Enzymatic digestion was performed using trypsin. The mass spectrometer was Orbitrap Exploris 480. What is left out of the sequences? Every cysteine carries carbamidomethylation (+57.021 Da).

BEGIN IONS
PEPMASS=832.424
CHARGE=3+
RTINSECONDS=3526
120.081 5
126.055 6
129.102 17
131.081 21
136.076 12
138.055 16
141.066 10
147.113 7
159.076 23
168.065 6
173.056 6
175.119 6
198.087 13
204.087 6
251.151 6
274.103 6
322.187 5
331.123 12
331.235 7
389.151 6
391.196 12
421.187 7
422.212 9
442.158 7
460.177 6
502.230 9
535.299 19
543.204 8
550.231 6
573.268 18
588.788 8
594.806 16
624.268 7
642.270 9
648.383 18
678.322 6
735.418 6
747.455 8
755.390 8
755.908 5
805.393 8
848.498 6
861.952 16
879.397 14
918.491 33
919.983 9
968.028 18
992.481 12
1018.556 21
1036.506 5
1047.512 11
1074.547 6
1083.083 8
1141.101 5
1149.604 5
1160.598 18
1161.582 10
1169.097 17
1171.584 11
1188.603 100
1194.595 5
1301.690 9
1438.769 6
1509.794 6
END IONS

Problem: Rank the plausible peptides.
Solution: GTGDETVLNVAHIPVLSNKECNK
Probability: 99%
Alternatives: nothing close

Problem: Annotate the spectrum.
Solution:
* 129.102 = y1-H2O
* 131.081 = y2++
* 141.066 = b2-H2O
* 147.113 = y1
* 159.076 = b2
* 173.056 = int GD
* 198.087 = b3-H2O
* 251.151 = int HI
* 274.103 = int TGD
* 322.187 = int AHI
* 331.123 = b4
* 421.187 = y3
* 422.212 = int NVAH
* 442.158 = b5-H2O
* 543.204 = b6-H2O
* 550.231 = y4
* 588.788 = b12-H2O++
* 594.806 = y10++
* 642.270 = b7-H2O
* 678.322 = y5
* 755.390 = y13++
* 861.952 = y15++
* 879.397 = y7
* 918.491 = y16++
* 968.028 = y17++
* 992.481 = y8
* 1018.556 = y18++
* 1074.547 = y19-NH3++
* 1083.083 = y19++
* 1160.598 = y21-NH3++
* 1169.097 = y21++
* 1171.584 = y10-NH3
* 1188.603 = y10
* 1301.690 = y11
* 1438.769 = y12
* 1509.794 = y13